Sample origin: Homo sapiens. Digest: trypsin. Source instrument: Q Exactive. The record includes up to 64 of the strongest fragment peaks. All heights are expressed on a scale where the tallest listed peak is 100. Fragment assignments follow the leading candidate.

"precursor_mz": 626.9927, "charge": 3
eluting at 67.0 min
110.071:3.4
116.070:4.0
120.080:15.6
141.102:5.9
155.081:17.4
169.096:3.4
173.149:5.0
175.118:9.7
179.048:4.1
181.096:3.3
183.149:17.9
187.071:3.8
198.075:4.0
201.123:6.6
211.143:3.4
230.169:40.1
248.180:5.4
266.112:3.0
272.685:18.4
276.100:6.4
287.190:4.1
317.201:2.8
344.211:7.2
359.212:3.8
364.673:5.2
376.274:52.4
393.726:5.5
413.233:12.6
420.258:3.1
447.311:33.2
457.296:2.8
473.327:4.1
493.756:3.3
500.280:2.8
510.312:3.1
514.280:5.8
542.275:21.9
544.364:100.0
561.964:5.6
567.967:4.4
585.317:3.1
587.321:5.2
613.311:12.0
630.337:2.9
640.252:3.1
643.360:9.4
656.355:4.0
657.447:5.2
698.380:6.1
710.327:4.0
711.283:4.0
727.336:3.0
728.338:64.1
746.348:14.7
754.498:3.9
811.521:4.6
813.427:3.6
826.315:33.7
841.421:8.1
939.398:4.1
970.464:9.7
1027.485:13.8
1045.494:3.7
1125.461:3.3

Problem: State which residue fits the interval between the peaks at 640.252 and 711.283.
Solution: The peaks are 71.031 apart, matching alanine (A) with residue mass 71.037.

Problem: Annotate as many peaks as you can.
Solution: {"y1 +K(+229.16)": 376.274, "y2 +A": 447.311, "y3 +P": 544.364, "y3++": 272.685, "y4 +L": 657.447, "y5 +P": 754.498, "y6 +G": 811.521, "b1 +(+229.16)-G": 287.190, "b2 +G": 344.211, "b4 +S(+79.97)E": 640.252, "b5 +A": 711.283, "b6 +D": 826.315, "b7 +I": 939.398, "b9 +EG": 1125.461, "b3-H3PO4": 413.233, "b4-H3PO4": 542.275, "b5-H3PO4": 613.311, "b6-H3PO4": 728.338, "b7-H3PO4": 841.421, "b8-H3PO4": 970.464, "b9-H3PO4": 1027.485, "internal-PA-CO": 141.102, "internal-GP": 155.081, "internal-PA": 169.096, "internal-PL-CO": 183.149, "internal-AD": 187.071, "internal-PL": 211.143, "whole tag": 230.169}

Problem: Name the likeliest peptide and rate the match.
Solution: (+229.16)-GGS(+79.97)EADIEGPLPAK(+229.16) 0.99

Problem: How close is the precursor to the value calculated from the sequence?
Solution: Since the calculated m/z is 626.9920, the error works out to +1.1 ppm.

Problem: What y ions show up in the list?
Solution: y1, y2, y3, y4, y5 and y6.

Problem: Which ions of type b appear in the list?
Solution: b1, b2, b4, b5, b6, b7 and b9.